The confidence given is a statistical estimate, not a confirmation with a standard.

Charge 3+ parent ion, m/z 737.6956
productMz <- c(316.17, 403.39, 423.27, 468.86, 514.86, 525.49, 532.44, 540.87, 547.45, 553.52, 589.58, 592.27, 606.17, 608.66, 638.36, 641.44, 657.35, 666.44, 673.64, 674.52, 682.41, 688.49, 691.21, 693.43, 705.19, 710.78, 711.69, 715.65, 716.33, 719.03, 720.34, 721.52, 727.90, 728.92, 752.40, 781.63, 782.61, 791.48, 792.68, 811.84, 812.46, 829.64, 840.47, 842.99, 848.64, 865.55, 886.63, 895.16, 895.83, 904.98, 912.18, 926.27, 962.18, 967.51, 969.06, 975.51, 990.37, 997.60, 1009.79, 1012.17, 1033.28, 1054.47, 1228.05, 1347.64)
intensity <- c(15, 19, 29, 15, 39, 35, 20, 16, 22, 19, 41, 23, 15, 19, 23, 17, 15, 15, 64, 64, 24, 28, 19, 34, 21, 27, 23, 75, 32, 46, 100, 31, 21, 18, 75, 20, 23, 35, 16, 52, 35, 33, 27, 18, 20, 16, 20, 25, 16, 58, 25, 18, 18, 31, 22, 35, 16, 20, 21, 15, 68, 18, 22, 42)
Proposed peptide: AFGFPGYAASVDYIYGELE(+14.02)K, long shot
Precursor neutral mass: 2210.065 Da
Fragment matches: y6 = 752.40; b19++ = 1033.28; b17++ = 904.98; b15++ = 811.84; y5 = 589.58; y8++ = 514.86; b4 = 423.27; b16++ = 840.47; y16++ = 895.16; b12++ = 592.27; y4 = 532.44; y7-NH3 = 848.64; y3 = 403.39; y7 = 865.55

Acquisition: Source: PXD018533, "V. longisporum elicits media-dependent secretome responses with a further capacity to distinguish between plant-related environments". Organism of origin: Verticillium longisporum. Sample conditions: strain: Vl43; material: culture supernatant (exoproteome); medium: simulated xylem medium; time: 4 days in test medium after 4 days pre-culture. Digested with trypsin. Measured on LTQ Orbitrap Velos (CID). Expect fragment mass errors of up to 0.5 m/z.